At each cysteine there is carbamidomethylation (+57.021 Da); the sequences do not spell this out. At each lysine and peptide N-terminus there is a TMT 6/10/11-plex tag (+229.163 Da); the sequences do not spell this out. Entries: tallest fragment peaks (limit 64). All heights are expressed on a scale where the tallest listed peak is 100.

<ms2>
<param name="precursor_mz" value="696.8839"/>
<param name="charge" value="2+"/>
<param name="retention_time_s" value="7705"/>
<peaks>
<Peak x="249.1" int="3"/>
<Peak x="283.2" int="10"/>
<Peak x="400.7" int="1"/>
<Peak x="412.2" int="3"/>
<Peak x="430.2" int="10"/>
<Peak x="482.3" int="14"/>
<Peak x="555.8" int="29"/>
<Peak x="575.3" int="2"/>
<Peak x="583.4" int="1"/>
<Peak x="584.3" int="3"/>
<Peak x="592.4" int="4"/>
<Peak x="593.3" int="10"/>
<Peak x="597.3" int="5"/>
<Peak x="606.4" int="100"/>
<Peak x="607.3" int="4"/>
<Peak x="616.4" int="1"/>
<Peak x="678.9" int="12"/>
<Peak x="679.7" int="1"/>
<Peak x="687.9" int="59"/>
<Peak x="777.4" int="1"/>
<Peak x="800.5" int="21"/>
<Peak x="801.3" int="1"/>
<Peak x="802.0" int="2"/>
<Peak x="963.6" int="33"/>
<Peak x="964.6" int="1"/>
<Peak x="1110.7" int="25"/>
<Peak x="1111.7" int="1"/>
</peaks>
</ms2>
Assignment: LATTALYFTY
Certainty: fairly confident, 90%
Molecular formula: C65[13C]4H102N11[15N]O18
Intensity explained: 49%
Bonds covered: 4 of 9
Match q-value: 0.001
Protein match: Heme oxygenase 2 (HMOX2, P30519)
Position in protein: 69-78
Peptide ends: one end was not made by the enzyme
Order not fixed by the main ion series: L1-T4, A5-L6, T9-Y10
Peak assignments:
ion	m/z
parent-H2O++	687.9
b7+	963.6
b8+	1110.7
b6+	800.5
y3+	430.2
y4+	593.3
y2+	283.2
y3-H2O+	412.2
y4-H2O+	575.3
b8+ 13C	1111.7
b7+ 13C	964.6
b4+	616.4

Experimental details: Sample from Homo sapiens. Recorded for this sample: fraction: 2. Proteins were digested with trypsin. The fragmentation method was CID, and the measurements were made on Orbitrap Fusion Lumos. Fragments were measured at unit resolution, so match them within 0.5 m/z.